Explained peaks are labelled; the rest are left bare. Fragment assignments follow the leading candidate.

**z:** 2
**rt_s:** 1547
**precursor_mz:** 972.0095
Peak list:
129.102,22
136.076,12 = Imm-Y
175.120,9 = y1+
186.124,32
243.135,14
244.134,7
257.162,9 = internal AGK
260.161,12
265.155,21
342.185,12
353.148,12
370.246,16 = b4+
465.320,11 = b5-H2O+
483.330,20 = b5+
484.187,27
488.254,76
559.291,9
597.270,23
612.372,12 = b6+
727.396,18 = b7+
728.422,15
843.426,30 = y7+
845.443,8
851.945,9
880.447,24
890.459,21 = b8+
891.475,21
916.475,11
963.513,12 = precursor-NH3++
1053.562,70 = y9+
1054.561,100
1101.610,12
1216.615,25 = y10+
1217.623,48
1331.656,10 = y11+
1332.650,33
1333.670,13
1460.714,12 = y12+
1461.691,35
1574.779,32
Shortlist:
1) LAGKLEDYPLPEEELAR 0.90
Mods: none | Chemical formula: C87H139N21O29 | Explained intensity: 31% | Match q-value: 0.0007 | Specificity: one end was not made by the enzyme

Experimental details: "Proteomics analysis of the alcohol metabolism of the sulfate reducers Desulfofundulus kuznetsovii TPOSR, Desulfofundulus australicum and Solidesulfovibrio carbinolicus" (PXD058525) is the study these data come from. Sample details: organism: Desulfofundulus kuznetsovii; strain: TPOSR; material: cells; genotype: wild type; treatment: electron donor: butanol; dose: 5 mM; medium: sulfate basal medium with cobalt and vitamin B12; time: mid-exponential phase; setting: 55 °C. Cleavage enzyme: trypsin. Acquired on Orbitrap Exploris 480 with HCD.